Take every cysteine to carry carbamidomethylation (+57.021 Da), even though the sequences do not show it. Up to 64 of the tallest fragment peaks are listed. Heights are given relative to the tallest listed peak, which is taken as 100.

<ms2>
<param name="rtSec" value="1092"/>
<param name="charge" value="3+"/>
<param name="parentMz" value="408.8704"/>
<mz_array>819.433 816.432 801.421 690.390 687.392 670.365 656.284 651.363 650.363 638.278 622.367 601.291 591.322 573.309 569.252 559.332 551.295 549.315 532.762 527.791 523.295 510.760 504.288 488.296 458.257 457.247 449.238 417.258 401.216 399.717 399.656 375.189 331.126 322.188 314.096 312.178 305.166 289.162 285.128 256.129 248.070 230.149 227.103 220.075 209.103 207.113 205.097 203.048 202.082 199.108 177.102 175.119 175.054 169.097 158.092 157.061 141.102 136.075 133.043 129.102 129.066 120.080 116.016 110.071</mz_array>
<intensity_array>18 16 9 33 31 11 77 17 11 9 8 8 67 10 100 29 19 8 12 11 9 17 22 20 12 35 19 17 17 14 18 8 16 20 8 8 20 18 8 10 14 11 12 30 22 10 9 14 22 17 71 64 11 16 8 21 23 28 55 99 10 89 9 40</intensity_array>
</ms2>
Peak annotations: 120.080 (imm(F)), 158.092 (y1-NH3), 175.119 (y1), 177.102 (a2), 205.097 (b2), 289.162 (y2), 331.126 (int. SNE), 401.216 (y7-H2O++), 417.258 (y3), 504.288 (y4), 510.760 (y9++), 573.309 (y5-H2O), 591.322 (y5), 690.390 (y6), 801.421 (y7-H2O), 819.433 (y7)
Candidate: GFSNEVSSKNR
Probability: 0.99
PTMs: none
Mass error: -0.1 ppm
Share of listed intensity explained: 32%
Source protein: Nuclear speckle splicing regulatory protein 1 (NSRP1, Q9H0G5)
Species: Homo sapiens
Precursor neutral mass: 1223.589 Da

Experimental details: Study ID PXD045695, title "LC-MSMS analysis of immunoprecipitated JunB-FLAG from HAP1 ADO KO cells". The sample is from Homo sapiens. Sample details: strain: HAP1; material: cells; genotype: ADO knockout, transfected with JUNB-FLAG plasmid; health: chronic myelogenous leukemia derived cell line; treatment: non-targeting control siRNA; dose: 25 nM siRNA; medium: IMDM; extract: JUNB-FLAG immunoprecipitation (Flag-Trap), Arg-C digest. Run on Orbitrap Eclipse, fragmented with HCD.